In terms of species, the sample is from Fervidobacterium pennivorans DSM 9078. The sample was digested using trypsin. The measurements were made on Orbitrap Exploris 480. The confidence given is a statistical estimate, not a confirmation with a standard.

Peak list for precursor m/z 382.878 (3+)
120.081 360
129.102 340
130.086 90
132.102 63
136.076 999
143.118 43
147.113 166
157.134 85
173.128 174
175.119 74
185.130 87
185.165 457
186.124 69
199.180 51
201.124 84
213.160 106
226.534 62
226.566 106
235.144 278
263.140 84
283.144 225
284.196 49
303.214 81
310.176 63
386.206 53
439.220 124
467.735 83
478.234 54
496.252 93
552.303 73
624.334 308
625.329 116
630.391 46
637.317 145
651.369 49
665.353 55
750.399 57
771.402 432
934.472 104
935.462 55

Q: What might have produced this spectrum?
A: IVYFGKYEK
Conf.: confident
Runners-up: none close

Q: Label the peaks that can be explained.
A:
* 120.081 = immonium F
* 129.102 = y1-H2O
* 130.086 = y1-NH3
* 136.076 = immonium Y
* 147.113 = y1
* 185.165 = a2
* 186.124 = int GK
* 213.160 = b2
* 235.144 = int VY-CO
* 263.140 = int VY
* 386.206 = y6²⁺
* 439.220 = y3
* 467.735 = y7²⁺
* 496.252 = int YFGK
* 624.334 = y5
* 771.402 = y6
* 934.472 = y7

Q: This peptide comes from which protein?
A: ABC-type multidrug transport system, ATPase component (Ferpe_0958, H9UC25), residues 64 to 72.

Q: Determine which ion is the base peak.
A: Peak m/z 136.076 -> immonium Y: the immonium ion of tyrosine.